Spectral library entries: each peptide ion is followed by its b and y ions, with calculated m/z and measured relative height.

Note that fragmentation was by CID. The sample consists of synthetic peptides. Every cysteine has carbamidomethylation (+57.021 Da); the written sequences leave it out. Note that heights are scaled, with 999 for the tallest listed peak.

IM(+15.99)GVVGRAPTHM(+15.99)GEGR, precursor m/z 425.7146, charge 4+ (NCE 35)
```
[175.12,2] (y1+)
[181.10,15] (y3++)
[209.61,1] (y4++)
[232.14,33] (y2+)
[261.13,53] (b2+)
[268.45,1] (y7+++)
[283.12,34] (y5++)
[300.80,1] (y8+++)
[318.15,7] (b3+)
[324.48,3] (y9+++)
[351.65,19] (y6++)
[361.18,10] (y3+)
[376.52,3] (y10+++)
[379.21,55] (b11+++)
[395.52,23] (y11+++)
[400.73,14] (b8++)
[402.18,6] (y7++)
[417.22,31] (b4+)
[418.20,51] (y4+)
[428.55,5] (y12+++)
[447.23,7] (b13+++)
[449.25,1] (b9++)
[450.70,8] (y8++)
[461.57,29] (y13+++)
[480.58,999] (y14+++)
[486.22,11] (y9++)
[490.24,17] (b14+++)
[499.78,16] (b10++)
[516.29,6] (b5+)
[529.59,530] (y15+++)
[564.27,4] (y10++)
[565.24,48] (y5+)
[568.31,36] (b11++)
[573.31,5] (b6+)
[592.78,58] (y11++)
[642.32,160] (y12++)
[670.33,1] (b13++)
[691.85,7] (y13++)
[702.30,2] (y6+)
[720.36,9] (y14++)
[729.41,1] (b7+)
[763.37,1] (b15++)
[800.44,1] (b8+)
[803.35,1] (y7+)
[897.50,1] (b9+)
[900.40,1] (y8+)
[998.55,1] (b10+)
```

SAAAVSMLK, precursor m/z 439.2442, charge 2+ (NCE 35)
```
[147.11,56] (y1+)
[159.08,282] (b2+)
[230.11,192] (b3+)
[260.20,40] (y2+)
[289.17,4] (y5++)
[301.15,224] (b4+)
[360.21,154] (y7++)
[391.24,66] (y3+)
[395.73,21] (y8++)
[400.22,185] (b5+)
[478.27,349] (y4+)
[487.25,34] (b6+)
[577.34,435] (y5+)
[618.29,26] (b7+)
[648.37,413] (y6+)
[719.41,999] (y7+)
[731.38,102] (b8+)
[790.45,7] (y8+)
```

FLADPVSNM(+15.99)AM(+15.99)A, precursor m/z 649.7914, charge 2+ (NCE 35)
```
[237.09,157] (y2+)
[261.16,322] (b2+)
[308.13,90] (y3+)
[332.20,242] (b3+)
[447.22,999] (b4+)
[455.16,160] (y4+)
[544.28,45] (b5+)
[569.21,408] (y5+)
[643.34,478] (b6+)
[656.24,122] (y6+)
[730.38,345] (b7+)
[755.31,26] (y7+)
[844.42,135] (b8+)
[852.36,923] (y8+)
[967.39,364] (y9+)
[991.46,116] (b9+)
[1038.42,51] (y10+)
[1062.49,474] (b10+)
[1151.51,8] (y11+)
[1209.53,7] (b11+)
```

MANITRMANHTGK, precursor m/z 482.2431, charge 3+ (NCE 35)
```
[147.11,3] (y1+)
[203.08,78] (b2+)
[204.13,13] (y2+)
[221.62,1] (y4++)
[305.18,16] (y3+)
[314.16,2] (y6++)
[317.13,48] (b3+)
[344.18,19] (b6++)
[379.68,5] (y7++)
[409.70,13] (b7++)
[430.21,22] (b4+)
[442.24,24] (y4+)
[445.22,19] (b8++)
[457.73,25] (y8++)
[502.24,3] (b9++)
[508.26,174] (y9++)
[531.26,3] (b5+)
[556.28,80] (y5+)
[564.80,189] (y10++)
[570.77,22] (b10++)
[621.82,784] (y11++)
[627.32,24] (y6+)
[649.81,74] (b12++)
[657.34,999] (y12++)
[687.36,8] (b6+)
[758.36,16] (y7+)
[818.40,3] (b7+)
[889.44,2] (b8+)
[914.46,1] (y8+)
[1003.48,2] (b9+)
```

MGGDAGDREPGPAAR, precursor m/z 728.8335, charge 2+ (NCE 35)
```
[246.09,7] (b3+)
[246.16,7] (y2+)
[317.19,4] (y3+)
[349.19,10] (y7++)
[361.12,9] (b4+)
[414.25,23] (y4+)
[427.24,387] (y8++)
[432.15,8] (b5+)
[445.18,3] (b9++)
[471.27,29] (y5+)
[484.75,22] (y9++)
[489.18,26] (b6+)
[513.26,26] (y10++)
[522.21,13] (b11++)
[548.78,999] (y11++)
[568.32,465] (y6+)
[604.20,53] (b7+)
[606.26,36] (b13++)
[606.29,36] (y12++)
[634.80,47] (y13++)
[641.78,52] (b14++)
[663.31,60] (y14++)
[697.36,475] (y7+)
[760.30,37] (b8+)
[853.46,47] (y8+)
[889.35,281] (b9+)
[968.49,82] (y9+)
[986.40,12] (b10+)
[1025.51,13] (y10+)
[1043.42,30] (b11+)
[1096.55,11] (y11+)
[1140.47,10] (b12+)
[1211.51,17] (b13+)
[1211.58,17] (y12+)
[1282.55,60] (b14+)
[1325.62,3] (y14+)
```

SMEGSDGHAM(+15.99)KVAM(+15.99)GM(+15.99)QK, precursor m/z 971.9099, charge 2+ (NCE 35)
```
[422.21,16] (y3+)
[479.23,51] (y4+)
[571.77,70] (y10++)
[607.20,383] (b6+)
[626.26,71] (y5+)
[668.81,999] (y12++)
[697.30,346] (y6+)
[726.33,295] (y13++)
[769.84,178] (y14++)
[796.37,141] (y7+)
[801.28,219] (b8+)
[872.32,374] (b9+)
[924.46,347] (y8+)
[928.39,212] (y17++)
[1019.36,153] (b10+)
[1142.54,180] (y10+)
[1147.45,127] (b11+)
[1246.52,66] (b12+)
[1279.60,23] (y11+)
[1317.56,204] (b13+)
[1336.62,321] (y12+)
```

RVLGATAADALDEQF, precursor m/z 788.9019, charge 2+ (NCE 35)
```
[256.18,23] (b2+)
[294.14,106] (y2+)
[335.21,2] (b7++)
[369.26,97] (b3+)
[423.19,46] (y3+)
[426.28,29] (b4+)
[428.24,21] (b9++)
[463.76,66] (b10++)
[497.32,167] (b5+)
[520.30,88] (b11++)
[538.21,131] (y4+)
[577.81,154] (b12++)
[598.37,193] (b6+)
[642.33,230] (b13++)
[651.30,296] (y5+)
[669.40,273] (b7+)
[706.36,905] (b14++)
[722.34,152] (y6+)
[740.44,414] (b8+)
[837.36,153] (y7+)
[855.47,365] (b9+)
[908.40,153] (y8+)
[926.51,432] (b10+)
[979.44,99] (y9+)
[1039.59,999] (b11+)
[1080.48,100] (y10+)
[1151.52,18] (y11+)
[1154.62,390] (b12+)
[1208.54,107] (y12+)
[1283.66,421] (b13+)
[1321.63,50] (y13+)
[1411.72,14] (b14+)
[1420.70,1] (y14+)
```

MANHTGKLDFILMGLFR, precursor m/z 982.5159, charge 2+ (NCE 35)
```
[427.22,73] (b8++)
[435.27,246] (y3+)
[454.19,139] (b4+)
[492.29,144] (y4+)
[555.23,291] (b5+)
[556.30,141] (y9++)
[623.33,202] (y5+)
[671.35,266] (b12++)
[705.40,160] (y12++)
[736.42,341] (y6+)
[740.35,348] (b7+)
[821.93,306] (b15++)
[824.46,427] (y14++)
[849.50,218] (y7+)
[881.48,173] (y15++)
[895.46,295] (b16++)
[968.46,338] (b9+)
[996.57,535] (y8+)
[1111.60,986] (y9+)
[1224.68,793] (y10+)
[1228.61,67] (b11+)
[1352.78,317] (y11+)
[1409.80,999] (y12+)
[1472.74,267] (b13+)
[1510.85,772] (y13+)
[1529.76,131] (b14+)
[1642.84,43] (b15+)
[1647.90,139] (y14+)
[1789.91,34] (b16+)
```